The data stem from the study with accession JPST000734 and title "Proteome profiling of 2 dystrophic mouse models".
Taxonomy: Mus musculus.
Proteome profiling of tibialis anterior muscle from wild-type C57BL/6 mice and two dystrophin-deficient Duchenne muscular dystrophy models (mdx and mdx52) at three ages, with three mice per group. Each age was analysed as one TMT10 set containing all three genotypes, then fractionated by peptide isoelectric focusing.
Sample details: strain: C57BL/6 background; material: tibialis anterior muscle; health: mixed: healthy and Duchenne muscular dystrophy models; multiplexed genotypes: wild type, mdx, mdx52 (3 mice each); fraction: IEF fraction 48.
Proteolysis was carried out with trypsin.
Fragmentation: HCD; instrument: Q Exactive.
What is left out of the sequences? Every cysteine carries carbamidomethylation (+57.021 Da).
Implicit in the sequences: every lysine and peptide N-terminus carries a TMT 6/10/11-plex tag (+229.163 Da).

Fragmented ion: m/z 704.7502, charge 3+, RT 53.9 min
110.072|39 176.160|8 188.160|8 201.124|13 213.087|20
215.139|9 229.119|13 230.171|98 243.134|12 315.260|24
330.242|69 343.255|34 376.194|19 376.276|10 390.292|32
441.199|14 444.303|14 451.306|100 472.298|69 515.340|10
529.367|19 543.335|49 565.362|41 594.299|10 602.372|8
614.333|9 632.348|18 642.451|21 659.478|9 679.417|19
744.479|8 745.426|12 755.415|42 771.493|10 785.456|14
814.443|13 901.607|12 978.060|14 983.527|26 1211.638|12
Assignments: 376.276 -> y1 +K, 659.478 -> y3 +LR[+14.0157], 330.242 -> y3^2, 901.607 -> y5 +LE, 451.306 -> y5^2, 565.362 -> y7^2 +LD, 679.417 -> y9^2 +ID, 785.456 -> y11^2 +PD, 343.255 -> b1 +L, 472.298 -> b2 +E, 543.335 -> b3 +A, 755.415 -> b5 +PD, 983.527 -> b7 +ID, 1211.638 -> b9 +LD, 529.367 -> y2-17, 642.451 -> y3-17, 771.493 -> y4-17, 315.260 -> a1, 444.303 -> a2, 515.340 -> a3, 201.124 -> int DI-28, 213.087 -> int PD, 215.139 -> int LE-28, 229.119 -> int DI, 243.134 -> int LE, 441.199 -> int PDID, 230.171 -> whole tag
Assignment: LEAPDIDLDLELR[+14.0157]K (confidence 0.90)
Theoretical neutral mass: 2111.2244 Da | Error: +2.1 ppm | Share of listed intensity explained: 80% | Backbone bonds with an ion: 8 of 13 | Observed mass: 2111.229 Da